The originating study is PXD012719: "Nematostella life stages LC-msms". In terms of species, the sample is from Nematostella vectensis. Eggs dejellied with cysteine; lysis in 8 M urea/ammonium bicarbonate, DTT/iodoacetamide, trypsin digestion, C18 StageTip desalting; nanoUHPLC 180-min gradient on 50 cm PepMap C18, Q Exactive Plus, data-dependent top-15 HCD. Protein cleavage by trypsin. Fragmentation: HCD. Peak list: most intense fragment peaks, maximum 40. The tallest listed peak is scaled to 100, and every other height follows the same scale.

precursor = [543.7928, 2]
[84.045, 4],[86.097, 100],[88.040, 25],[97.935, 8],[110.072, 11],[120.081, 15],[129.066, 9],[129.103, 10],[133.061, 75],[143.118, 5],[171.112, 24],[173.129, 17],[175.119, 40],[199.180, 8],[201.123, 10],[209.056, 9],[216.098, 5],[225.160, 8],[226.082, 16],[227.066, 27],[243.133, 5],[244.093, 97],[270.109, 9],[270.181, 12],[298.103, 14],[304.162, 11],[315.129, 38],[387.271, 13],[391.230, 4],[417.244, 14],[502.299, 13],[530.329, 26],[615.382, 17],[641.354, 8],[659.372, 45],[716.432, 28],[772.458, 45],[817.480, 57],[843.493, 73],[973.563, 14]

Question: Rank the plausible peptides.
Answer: DQALELLER
Estimated probability: 99%

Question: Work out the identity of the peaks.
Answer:
y1 +R: 175.119
y2 +E: 304.162
y3 +L: 417.244
y4 +L: 530.329
y5 +E: 659.372
y6 +L: 772.458
y7 +A: 843.493
b2 +DQ: 244.093
b3 +A: 315.129
b2-H2O: 226.082
b2-NH3: 227.066
b3-NH3: 298.103
a1: 88.040
a2: 216.098
internal LE: 243.133
imm. E-H2O: 84.045
imm. L/I: 86.097

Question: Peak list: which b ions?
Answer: b2 and b3.

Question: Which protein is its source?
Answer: Proteasome subunit beta (NEMVEDRAFT_v1g193516, A7STW4), residues 154 to 162.

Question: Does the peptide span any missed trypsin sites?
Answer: None present.